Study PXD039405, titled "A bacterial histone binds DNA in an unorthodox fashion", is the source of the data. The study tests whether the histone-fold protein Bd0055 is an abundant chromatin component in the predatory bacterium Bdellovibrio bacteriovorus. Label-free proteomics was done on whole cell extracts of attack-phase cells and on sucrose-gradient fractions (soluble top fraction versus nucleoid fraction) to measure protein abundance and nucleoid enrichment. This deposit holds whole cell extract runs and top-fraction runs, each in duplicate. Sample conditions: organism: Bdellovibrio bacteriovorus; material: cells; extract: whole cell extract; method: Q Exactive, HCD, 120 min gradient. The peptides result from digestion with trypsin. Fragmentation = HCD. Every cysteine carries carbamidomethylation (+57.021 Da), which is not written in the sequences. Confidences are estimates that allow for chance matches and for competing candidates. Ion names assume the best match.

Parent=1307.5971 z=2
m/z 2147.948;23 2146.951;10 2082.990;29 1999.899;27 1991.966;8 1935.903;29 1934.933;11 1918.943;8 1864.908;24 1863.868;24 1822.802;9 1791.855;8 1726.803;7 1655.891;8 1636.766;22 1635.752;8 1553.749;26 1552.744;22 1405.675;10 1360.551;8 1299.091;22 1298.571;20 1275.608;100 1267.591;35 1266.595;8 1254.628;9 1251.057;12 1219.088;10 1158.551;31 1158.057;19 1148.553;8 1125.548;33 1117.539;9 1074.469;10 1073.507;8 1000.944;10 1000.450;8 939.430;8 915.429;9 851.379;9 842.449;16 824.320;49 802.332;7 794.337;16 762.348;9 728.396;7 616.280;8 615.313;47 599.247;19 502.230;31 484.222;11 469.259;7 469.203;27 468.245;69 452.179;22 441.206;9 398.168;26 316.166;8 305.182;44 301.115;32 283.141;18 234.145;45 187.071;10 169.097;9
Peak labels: y2 +SK = 234.145, y3 +A = 305.182, y4 +Y = 468.245, y5 +F = 615.313, y6 +L = 728.396, y7 +N = 842.449, y11 = 1254.628, y12 +E(+21.98) = 1405.675, y13 +F = 1552.744, y18²⁺ = 1073.507, b2 +DA = 187.071, b3 +N = 301.115, b4 +P = 398.168, b5 +A = 469.203, b6 +F = 616.280, b8 +AD = 802.332, b9 +L = 915.429, b12 +M(+15.99)FE(+21.98) = 1360.551, b18 = 1999.899, b19 +F = 2146.951, y17-CH4SO = 1934.933, y20-H2O²⁺ = 1148.553, b5-NH3 = 452.179, b6-NH3 = 599.247, b17-CH4SO = 1822.802, a5 = 441.206, precursor-CH4SO²⁺ = 1275.608, precursor-NH3²⁺ = 1299.091, int. PA = 169.097, int. ANP = 283.141, int. PAF = 316.166, int. PAFAD = 502.230, y13 M+1 = 1553.749, b19 M+1 = 2147.948
Candidate: DANPAFADLM(+15.99)FEQNGLNLFYASK with a sodium ion in place of a proton (+21.982 Da) (unlocalised) - 0.90
Source protein: Major outer membrane protein (Bd0427, Q6MQN4)
Species: Bdellovibrio bacteriovorus
Observed mass: 2613.180 Da